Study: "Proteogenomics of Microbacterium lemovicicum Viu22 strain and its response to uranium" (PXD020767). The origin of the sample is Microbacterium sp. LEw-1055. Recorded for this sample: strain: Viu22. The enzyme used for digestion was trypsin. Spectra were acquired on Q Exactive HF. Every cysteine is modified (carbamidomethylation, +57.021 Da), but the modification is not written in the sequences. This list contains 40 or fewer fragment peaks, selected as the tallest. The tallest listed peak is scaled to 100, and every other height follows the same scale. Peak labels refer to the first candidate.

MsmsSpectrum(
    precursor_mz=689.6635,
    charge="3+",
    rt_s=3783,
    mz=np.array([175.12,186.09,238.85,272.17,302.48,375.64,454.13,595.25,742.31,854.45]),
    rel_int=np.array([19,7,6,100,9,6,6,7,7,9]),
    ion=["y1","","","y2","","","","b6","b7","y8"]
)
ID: HESPSGFLEAGTPGAEIDPR, 90%
Modified residues: none
Chemical formula: C89H135N25O32
Mass error: -0.9 ppm
Matched intensity: 80%
Bonds covered: 5 of 19
Observed mass: 2065.969 Da